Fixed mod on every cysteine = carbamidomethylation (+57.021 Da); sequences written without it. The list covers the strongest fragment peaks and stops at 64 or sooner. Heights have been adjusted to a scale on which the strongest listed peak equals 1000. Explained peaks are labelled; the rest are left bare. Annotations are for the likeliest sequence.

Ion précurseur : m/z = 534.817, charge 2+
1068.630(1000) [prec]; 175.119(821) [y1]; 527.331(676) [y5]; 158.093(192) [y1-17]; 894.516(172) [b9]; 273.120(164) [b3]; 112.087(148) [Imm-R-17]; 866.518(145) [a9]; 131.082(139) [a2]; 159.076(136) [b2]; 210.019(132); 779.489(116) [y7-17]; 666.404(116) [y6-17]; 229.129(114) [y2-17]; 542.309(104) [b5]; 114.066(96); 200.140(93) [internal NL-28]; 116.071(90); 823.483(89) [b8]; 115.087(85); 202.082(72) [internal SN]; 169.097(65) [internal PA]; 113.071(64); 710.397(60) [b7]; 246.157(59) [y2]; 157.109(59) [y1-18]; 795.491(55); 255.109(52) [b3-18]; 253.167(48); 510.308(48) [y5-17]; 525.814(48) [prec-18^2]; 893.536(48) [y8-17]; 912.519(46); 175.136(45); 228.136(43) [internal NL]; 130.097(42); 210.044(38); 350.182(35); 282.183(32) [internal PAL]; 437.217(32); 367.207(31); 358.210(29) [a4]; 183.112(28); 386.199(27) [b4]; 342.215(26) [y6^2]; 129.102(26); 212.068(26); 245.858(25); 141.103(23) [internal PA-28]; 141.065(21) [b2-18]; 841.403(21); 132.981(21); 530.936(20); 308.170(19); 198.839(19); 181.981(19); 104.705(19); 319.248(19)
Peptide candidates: {"ASNLRPALAR": "very strong"}
Chemical formula: C45H81N17O13; Bonds covered: 7 of 9; Organism: Cupriavidus necator; Order not fixed by the main ion series: A1-S2, P6-A7

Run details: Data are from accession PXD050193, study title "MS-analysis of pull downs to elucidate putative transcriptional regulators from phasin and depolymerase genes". The sample analysed here came from Cupriavidus necator H16. Experimental condition: strain: Re2058/pCB113 (derived from H16); material: promoter pull-down eluate from crude protein extract; medium: mineral salts medium with canola oil and urea; treatment: promoter DNA pull-down. Enzymatic digestion was performed using trypsin. Mass spectrometer used: Q Exactive HF. Where isotope peaks gave a fragment's charge, it was converted to its singly charged m/z.